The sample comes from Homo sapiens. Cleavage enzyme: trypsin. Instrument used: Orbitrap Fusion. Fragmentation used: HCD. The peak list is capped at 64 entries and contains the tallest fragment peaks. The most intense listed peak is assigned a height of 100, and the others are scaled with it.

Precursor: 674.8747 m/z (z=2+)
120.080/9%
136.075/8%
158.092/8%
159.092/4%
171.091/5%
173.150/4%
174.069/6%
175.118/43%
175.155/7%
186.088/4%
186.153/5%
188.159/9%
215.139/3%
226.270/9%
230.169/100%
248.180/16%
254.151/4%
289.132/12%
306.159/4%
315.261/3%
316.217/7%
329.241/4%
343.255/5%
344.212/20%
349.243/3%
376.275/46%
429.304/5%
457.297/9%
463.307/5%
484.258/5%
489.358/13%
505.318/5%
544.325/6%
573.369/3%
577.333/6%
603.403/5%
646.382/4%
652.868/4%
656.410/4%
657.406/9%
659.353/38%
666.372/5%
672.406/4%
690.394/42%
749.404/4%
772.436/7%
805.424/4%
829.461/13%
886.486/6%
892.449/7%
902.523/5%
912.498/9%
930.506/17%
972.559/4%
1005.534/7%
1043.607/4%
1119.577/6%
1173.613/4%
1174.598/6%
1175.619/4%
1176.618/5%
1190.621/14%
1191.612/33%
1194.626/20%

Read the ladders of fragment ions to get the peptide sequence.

Precursor (2+) at m/z 674.8747: neutral mass 1347.735 Da.

y ladder from the C-terminus, baseline water + proton = 19.018:
y1 175.118: +156.100 = R
y2 306.159: +131.041 = M
y? 690.394: +384.235 = an unassigned stretch
y? 805.424: +115.030 = D
y? 892.449: +87.025 = S
y? 1005.534: +113.085 = L/I
Step from the last y ion to MH+: 343.21 = N with the terminal +229.16

b ladder, starting at 1.007 for a proton, read from the N-terminus:
b1 344.212: +343.205 = N with the terminal +229.16
b2 457.297: +113.085 = L/I
b3 544.325: +87.028 = S
b4 659.353: +115.028 = D
b5 772.436: +113.083 = L/I
b6 829.461: +57.025 = G
b7 930.506: +101.045 = T
Step from the last b ion to MH+ less water: 400.23 = an unassigned stretch

Between the cleavages of b 930.506 and y 306.159, by the precursor mass: 113.08 = L/I

matched_peptide = [TMT6plex]-NLSDIGTIMR; calculated_mass = 1347.738 Da. The masses do not tell L from I, so that choice is not read from the ladders.

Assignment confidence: confident
Peak assignments: 158.092 is y_1-NH3 | 175.118 is y_1 | 230.169 is whole tag | 289.132 is y_2-NH3 | 306.159 is y_2 | 316.217 is a_1 | 344.212 is b_1 | 429.304 is a_2 | 457.297 is b_2 | 544.325 is b_3 | 659.353 is b_4 | 690.394 is y_6 | 772.436 is b_5 | 805.424 is y_7 | 829.461 is b_6 | 892.449 is y_8 | 912.498 is b_7-H2O | 930.506 is b_7 | 1005.534 is y_9